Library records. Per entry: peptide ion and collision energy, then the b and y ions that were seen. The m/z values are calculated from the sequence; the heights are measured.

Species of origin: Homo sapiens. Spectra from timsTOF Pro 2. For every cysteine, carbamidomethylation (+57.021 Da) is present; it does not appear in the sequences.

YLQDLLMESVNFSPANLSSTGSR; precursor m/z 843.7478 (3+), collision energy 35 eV
746.4083,100 (b6)
594.2842,90 (y6)
989.5010,85 (y10)
495.2542,66 (y10^2+)
707.3682,61 (y7)
877.4488,50 (b7)
1337.6444,46 (y13)
633.3243,42 (b5)
520.2402,40 (b4)
538.7702,40 (y11^2+)
892.4483,34 (y9)
1306.6348,33 (b11)
507.2521,32 (y5)
1006.4914,30 (b8)
1223.6014,28 (y12)
420.2201,25 (y4)
821.4112,23 (y8)
1076.5331,22 (y11)
612.3044,20 (y12^2+)

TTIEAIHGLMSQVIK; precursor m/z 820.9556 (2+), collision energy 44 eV
516.2664,100 (b5)
359.2653,78 (y3)
574.3559,65 (y5)
875.5019,60 (y8)
936.5149,60 (b9)
1012.5608,59 (y9)
705.3964,40 (y6)
445.2293,39 (b4)
260.1969,36 (y2)
823.4308,35 (b8)
1154.5874,35 (b11)
1438.8086,33 (y13)
766.4094,28 (b7)
1325.7246,27 (y12)
1067.5554,27 (b10)
818.4804,23 (y7)
1196.6820,20 (y11)
1125.6449,19 (y10)
629.3505,17 (b6)
1381.7144,17 (b13)
1282.6460,13 (b12)

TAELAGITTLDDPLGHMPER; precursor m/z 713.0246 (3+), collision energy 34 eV
982.9910,100 (y18^2+)
401.2143,77 (y3)
468.7396,66 (y8^2+)
690.8325,61 (y12^2+)
741.3563,61 (y13^2+)
669.3137,61 (y5)
936.4720,56 (y8)
640.3086,49 (y11^2+)
486.2558,46 (b5)
726.3351,45 (y6)
797.8983,45 (y14^2+)
532.2548,43 (y4)
1166.5259,41 (y10)
861.9276,39 (y16^2+)
543.2773,35 (b6)
826.4091,32 (y15^2+)
302.1347,28 (b3)
1051.4989,27 (y9)
1279.6100,26 (y11)
415.2187,21 (b4)
1380.6576,12 (y12)

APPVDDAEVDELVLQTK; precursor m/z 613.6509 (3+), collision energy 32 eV
489.3031,100 (y4)
595.2722,93 (b6)
248.1605,76 (y2)
894.4203,69 (b9)
666.3093,63 (b7)
945.5251,57 (y8)
701.4556,49 (y6)
588.3715,44 (y5)
795.3519,33 (b8)
376.2191,29 (y3)
1350.6423,26 (b13)
1009.4473,18 (b10)
1044.5935,17 (y9)
830.4982,16 (y7)
1138.4899,6 (b11)

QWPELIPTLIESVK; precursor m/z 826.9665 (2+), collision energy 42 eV
886.5244,100 (y8)
654.3246,68 (b5)
999.6085,68 (y9)
767.4086,48 (b6)
462.2558,38 (y4)
688.4240,32 (y6)
541.2405,29 (b4)
412.1979,24 (b3)
575.3399,21 (y5)
789.4716,18 (y7)
1112.6925,13 (y10)
1338.7878,9 (y12)

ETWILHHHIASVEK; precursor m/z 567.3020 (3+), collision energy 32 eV
392.2216,100 (y7^2+)
462.2558,99 (y4)
642.3646,94 (y11^2+)
529.2805,85 (y9^2+)
585.8226,81 (y10^2+)
783.4359,76 (y7)
646.3770,64 (y6)
735.4042,60 (y12^2+)
533.2930,59 (y5)
417.1768,50 (b3)
920.4948,43 (y8)

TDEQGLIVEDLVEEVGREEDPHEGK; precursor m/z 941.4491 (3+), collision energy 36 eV
757.3727,100 (b7)
1100.5106,98 (b10)
1361.1461,92 (y24^2+)
1033.4873,70 (y18^2+)
1090.0293,58 (y19^2+)
474.1831,50 (b4)
567.2885,49 (y5)
983.9531,49 (y17^2+)
644.2886,48 (b6)

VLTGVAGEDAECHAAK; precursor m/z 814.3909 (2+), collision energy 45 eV
1087.4473,100 (y10)
1158.4844,99 (y11)
901.3832,50 (y8)
586.2766,45 (y5)
470.2973,45 (b5)
1030.4258,42 (y9)
715.3192,34 (y6)
786.3563,32 (y7)
541.3344,30 (b6)
371.2289,24 (b4)
426.2459,24 (y4)
314.2074,23 (b3)
1415.6219,22 (y14)
1314.5743,20 (y13)
289.1870,20 (y3)
1257.5529,18 (y12)
218.1499,13 (y2)
598.3559,10 (b7)
913.4625,10 (b10)
1528.7061,9 (y15)
1042.5051,8 (b11)
213.1598,8 (b2)
842.4254,7 (b9)
727.3985,7 (b8)
1481.6689,5 (b15)
1202.5358,4 (b12)
1410.6318,3 (b14)
1339.5947,2 (b13)

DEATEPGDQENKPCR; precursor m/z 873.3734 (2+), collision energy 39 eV
432.2024,100 (y3)
1200.5426,100 (y10)
1072.4065,87 (b10)
1329.5852,83 (y11)
560.2973,76 (y4)
417.1616,45 (b4)

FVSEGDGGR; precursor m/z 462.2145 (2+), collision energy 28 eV
677.2849,100 (y7)
461.2103,87 (y5)
463.2187,70 (b4)
776.3533,55 (y8)
590.2529,49 (y6)
404.1888,40 (y4)
289.1619,33 (y3)

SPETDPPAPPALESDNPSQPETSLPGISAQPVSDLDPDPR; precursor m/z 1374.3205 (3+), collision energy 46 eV
1096.0475,100 (y21^2+)
530.2093,90 (b5)
272.1717,84 (y2)
932.4760,81 (y18^2+)
627.2620,79 (b6)
1663.8286,73 (y16)
1309.6383,70 (y12)
1309.1406,65 (y25^2+)
795.3519,61 (b8)
914.4214,60 (y8)
1663.8048,56 (y32^2+)
832.4179,42 (y16^2+)
1504.6802,41 (b15)
888.9600,40 (y17^2+)
1060.4945,38 (b11)
484.2514,37 (y4)
599.2784,35 (y5)
712.3624,34 (y6)
1110.5426,26 (y10)

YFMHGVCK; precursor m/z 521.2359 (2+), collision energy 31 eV
600.2922,100 (y5)
878.4011,90 (y7)
406.2119,84 (y3)
735.3283,74 (b6)
463.2333,70 (y4)
731.3327,59 (y6)
579.2384,56 (b4)

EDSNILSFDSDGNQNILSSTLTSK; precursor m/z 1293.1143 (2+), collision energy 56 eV
559.2358,100 (b5)
836.4724,90 (y8)
906.4203,82 (b8)
723.3883,63 (y7)
1223.5062,52 (b11)
759.3519,46 (b7)

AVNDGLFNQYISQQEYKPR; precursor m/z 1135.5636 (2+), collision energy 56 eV
820.4312,100 (y6)
948.4897,80 (y7)
1700.8391,72 (y13)
400.2667,70 (y3)
692.3726,68 (y5)
1122.5215,64 (b10)
1235.6055,64 (b11)
400.1827,60 (b4)
457.2041,56 (b5)
831.3995,56 (b8)
563.3300,52 (y4)
1311.6692,49 (y10)
1553.7706,47 (y12)
272.1717,43 (y2)
1035.5217,42 (y8)
959.4581,40 (b9)
717.3566,39 (b7)
1148.6058,36 (y9)
1439.7278,33 (y11)